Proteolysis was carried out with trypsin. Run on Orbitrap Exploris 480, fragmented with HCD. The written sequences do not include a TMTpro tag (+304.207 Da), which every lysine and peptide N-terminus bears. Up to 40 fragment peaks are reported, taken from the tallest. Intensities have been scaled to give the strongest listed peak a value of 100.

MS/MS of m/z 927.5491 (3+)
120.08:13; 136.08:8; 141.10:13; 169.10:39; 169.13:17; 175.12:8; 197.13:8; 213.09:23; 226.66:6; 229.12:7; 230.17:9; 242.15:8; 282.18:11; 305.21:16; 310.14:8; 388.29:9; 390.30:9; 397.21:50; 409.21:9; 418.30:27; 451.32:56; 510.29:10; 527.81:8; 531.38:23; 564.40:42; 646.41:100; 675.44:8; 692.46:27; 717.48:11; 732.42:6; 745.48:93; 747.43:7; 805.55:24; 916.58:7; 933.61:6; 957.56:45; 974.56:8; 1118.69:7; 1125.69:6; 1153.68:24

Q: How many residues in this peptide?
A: 20 residues.

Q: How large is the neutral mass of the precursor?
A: 2779.625 Da, found by subtracting 1.00728 from the m/z and multiplying the difference by 3.

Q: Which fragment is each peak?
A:
451.32 → y1
564.40 → y2
692.46 → y3
805.55 → y4
933.61 → y5
1118.69 → y7
418.30 → b1
531.38 → b2
646.41 → b3
745.48 → b4
957.56 → b6
1153.68 → b8
675.44 → y3-NH3
916.58 → y5-NH3
390.30 → a1
717.48 → a4
1125.69 → a8
141.10 → int(PA-CO)
169.10 → int(PA)
169.13 → int(VP-CO)
197.13 → int(VP)
213.09 → int(PD)
229.12 → int(ID)
242.15 → int(QL)
282.18 → int(PAL)
310.14 → int(PDP)
397.21 → int(PALD)
409.21 → int(VPDP)
510.29 → int(PALDL)
305.21 → cleaved tag

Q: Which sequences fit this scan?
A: {"LIDVPDPVPALDLGQQLQLK": "almost certain, 99%"}

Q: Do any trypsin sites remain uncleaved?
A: No.

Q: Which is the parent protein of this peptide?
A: Homeobox protein cut-like 1 (CUX1, P39880), residues 85 to 104.

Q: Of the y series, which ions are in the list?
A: y1, y2, y3, y4, y5 and y7.